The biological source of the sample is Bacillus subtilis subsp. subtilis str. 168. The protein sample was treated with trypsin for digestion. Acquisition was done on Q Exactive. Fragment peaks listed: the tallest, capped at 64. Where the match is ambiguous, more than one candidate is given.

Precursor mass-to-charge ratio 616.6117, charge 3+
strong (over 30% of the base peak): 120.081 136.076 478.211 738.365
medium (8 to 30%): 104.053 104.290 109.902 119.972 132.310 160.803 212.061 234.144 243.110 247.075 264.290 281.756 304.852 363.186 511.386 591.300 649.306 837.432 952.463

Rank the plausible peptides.
MDMNQYLDVFIDESK
Match confidence: near certain, 99%
Alternative assignments: -

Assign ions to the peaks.
* 234.144 = y2
* 363.186 = y3
* 478.211 = y4
* 591.300 = y5
* 738.365 = y6
* 837.432 = y7
* 952.463 = y8
* 247.075 = b2
* 243.110 = int(NQ)
* 104.053 = immonium M
* 120.081 = immonium F
* 136.076 = immonium Y

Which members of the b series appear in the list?
b2.

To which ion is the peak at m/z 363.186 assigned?
Ion: y3. m/z: 363.186. Corresponds to the last 3 residues (ESK), charge 1+.